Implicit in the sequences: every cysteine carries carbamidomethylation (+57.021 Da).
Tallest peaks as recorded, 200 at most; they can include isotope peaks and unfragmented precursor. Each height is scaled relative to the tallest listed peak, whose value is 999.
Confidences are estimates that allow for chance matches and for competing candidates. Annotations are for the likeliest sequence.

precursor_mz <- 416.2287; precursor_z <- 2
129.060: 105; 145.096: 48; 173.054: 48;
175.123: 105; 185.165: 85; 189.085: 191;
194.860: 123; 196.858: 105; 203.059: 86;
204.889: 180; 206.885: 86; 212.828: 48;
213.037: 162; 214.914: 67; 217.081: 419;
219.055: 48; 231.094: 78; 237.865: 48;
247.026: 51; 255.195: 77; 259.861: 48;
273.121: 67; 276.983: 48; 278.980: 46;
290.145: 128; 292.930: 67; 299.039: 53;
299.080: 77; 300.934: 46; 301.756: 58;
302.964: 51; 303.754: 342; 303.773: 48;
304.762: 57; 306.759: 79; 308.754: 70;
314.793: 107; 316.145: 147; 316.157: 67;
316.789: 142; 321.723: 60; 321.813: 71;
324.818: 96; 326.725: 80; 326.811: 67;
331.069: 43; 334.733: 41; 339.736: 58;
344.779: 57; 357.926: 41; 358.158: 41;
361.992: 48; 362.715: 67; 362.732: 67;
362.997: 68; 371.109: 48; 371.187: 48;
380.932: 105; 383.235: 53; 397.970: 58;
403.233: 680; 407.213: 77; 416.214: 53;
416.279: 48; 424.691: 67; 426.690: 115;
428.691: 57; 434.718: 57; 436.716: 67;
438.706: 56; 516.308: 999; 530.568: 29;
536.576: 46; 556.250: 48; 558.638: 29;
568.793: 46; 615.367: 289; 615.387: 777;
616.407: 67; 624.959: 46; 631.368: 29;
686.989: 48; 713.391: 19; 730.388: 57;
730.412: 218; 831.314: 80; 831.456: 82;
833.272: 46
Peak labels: 189.085 -> a2; 217.081 -> b2; 273.121 -> y2-NH3; 290.145 -> y2; 316.145 -> b3; 403.233 -> y3; 516.308 -> y4; 615.387 -> y5; 713.391 -> y6-NH3; 730.412 -> y6; 831.456 -> p
Interpretation: TDVILDR [secure]
Molecular formula: C35H62N10O13
Monoisotopic mass: 830.4498 Da
Error: -8.3 ppm
Protein's organism: Pan troglodytes

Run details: The study's record names Pan troglodytes and Pongo pygmaeus. The sample: material: sperm cells. Protein digestion was performed with trypsin. Note that the instrument was Orbitrap Fusion.